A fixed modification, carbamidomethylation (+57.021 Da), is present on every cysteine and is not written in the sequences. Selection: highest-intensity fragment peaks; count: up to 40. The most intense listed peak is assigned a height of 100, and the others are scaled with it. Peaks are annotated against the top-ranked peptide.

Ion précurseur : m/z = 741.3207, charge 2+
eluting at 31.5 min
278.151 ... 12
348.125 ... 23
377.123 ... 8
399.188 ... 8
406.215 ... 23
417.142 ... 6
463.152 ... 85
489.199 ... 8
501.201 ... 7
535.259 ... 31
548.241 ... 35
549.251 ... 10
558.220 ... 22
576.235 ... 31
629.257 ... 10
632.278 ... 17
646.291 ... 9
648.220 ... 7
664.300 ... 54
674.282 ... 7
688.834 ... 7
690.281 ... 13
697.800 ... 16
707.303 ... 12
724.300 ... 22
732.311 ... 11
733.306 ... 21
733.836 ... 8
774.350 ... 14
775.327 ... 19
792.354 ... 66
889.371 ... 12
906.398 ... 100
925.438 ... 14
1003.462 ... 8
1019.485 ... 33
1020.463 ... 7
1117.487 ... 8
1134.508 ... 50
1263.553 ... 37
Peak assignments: 906.398: y7; 463.152: b4; 792.354: y6; 664.300: y5; 1134.508: y9; 1263.553: y10; 548.241: a5; 1019.485: y8; 576.235: b5; 535.259: y4; 348.125: b3; 406.215: y3; 558.220: b5-H2O; 775.327: y6-NH3; 632.278: y10²⁺; 697.800: y11²⁺; 774.350: y6-H2O; 690.281: b6; 889.371: y7-NH3; 278.151: y2; 732.311: precursor-H2O²⁺; 646.291: y5-H2O; 1117.487: y9-NH3; 489.199: internal MEDL
Peptide call: SMEDLNQEEQMK (prob. 0.99)
Mods: none; Formula: C58H96N16O25S2; Precursor error: +6.4 ppm; Order not shown by the fragments: M11-K12

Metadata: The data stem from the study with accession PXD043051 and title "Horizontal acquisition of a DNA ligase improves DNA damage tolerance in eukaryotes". This sample is of Adineta vaga origin. Sample details: material: whole animal soluble protein extract. Proteins were subjected to digestion with trypsin. Instrument used: timsTOF Pro.